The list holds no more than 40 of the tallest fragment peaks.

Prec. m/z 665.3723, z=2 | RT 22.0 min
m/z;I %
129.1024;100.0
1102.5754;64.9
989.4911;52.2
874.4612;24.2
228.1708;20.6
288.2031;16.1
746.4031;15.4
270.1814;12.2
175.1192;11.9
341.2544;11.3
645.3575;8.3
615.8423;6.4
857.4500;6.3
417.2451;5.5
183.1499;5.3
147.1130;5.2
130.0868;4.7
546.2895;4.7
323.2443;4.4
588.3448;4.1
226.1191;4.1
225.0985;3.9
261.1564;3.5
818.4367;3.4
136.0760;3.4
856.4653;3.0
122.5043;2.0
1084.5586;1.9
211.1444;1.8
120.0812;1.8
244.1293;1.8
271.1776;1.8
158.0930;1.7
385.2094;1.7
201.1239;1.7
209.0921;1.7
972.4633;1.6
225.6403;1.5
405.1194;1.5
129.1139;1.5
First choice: VKIDQTVEELR (prob. 99%)
Theoretical neutral mass: 1328.7300 Da
Precursor mass error: +0.1 ppm
Bonds covered: 10 of 10
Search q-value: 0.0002
Organism: Homo sapiens
Order not fixed by the main ion series: none
Matched peaks: {"y_9": 1102.5754, "y_8": 989.4911, "y_7": 874.4612, "b_2": 228.1708, "y_2": 288.2031, "y_6": 746.4031, "y_1": 175.1192, "b_3": 341.2544, "y_5": 645.3575, "y_10^2": 615.8423, "y_3": 417.2451, "y_4": 546.2895, "b_3-H2O": 323.2443, "y_9-H2O": 1084.5586, "b_2-NH3": 211.1444, "y_2-NH3": 271.1776, "y_1-NH3": 158.0930, "internal TV": 201.1239, "y_8-NH3": 972.4633, "R immonium": 129.1139}

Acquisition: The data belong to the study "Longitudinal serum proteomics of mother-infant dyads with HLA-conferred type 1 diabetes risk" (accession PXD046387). The origin of the sample is Homo sapiens. Recorded for this sample: material: serum; clinical group: HLA-conferred type 1 diabetes risk. Enzymatic digestion was performed using trypsin. How were the spectra acquired? On Q Exactive HF, using HCD.